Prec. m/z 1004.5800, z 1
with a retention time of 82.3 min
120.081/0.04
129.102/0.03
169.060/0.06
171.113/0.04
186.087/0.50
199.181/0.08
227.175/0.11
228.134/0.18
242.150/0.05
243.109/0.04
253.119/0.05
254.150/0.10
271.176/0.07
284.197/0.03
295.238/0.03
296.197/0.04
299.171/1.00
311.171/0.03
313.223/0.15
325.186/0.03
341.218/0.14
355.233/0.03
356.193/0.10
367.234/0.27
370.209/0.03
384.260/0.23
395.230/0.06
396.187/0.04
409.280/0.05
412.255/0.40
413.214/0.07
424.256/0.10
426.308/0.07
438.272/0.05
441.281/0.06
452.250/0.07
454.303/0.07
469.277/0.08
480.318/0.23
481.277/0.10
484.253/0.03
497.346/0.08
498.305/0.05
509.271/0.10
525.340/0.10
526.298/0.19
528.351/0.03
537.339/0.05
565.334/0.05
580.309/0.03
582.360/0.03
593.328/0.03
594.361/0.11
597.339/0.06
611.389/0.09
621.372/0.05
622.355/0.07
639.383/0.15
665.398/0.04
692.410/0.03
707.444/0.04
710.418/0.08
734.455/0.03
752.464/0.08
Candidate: IQGINLLFS
Chance of being right: 35%
Alternatives: NAIINILSF, 30%; GQIILGGLAY, 25%
Annotation (first sequence): immonium F 120.081, b2 242.150, y2 253.119, a3 271.176, b3 299.171, int. INL 341.218, a4 384.260, b4-NH3 395.230, b4 412.255, int. QGIN 413.214, int. INLL 454.303, a5 498.305, b5-NH3 509.271, b5 526.298, y5 593.328, a6 611.389, b6-H2O 621.372, b6-NH3 622.355, b6 639.383, b7-H2O 734.455, b7 752.464

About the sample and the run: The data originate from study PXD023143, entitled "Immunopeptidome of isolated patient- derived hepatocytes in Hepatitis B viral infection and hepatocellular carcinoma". The sample derives from Homo sapiens. Experimental condition: extract: HLA-I bound peptides (immunoprecipitation). The peptides went into the measurement without being digested by a protease. Tandem mass spectra were obtained on Orbitrap Fusion Lumos by means of HCD fragmentation.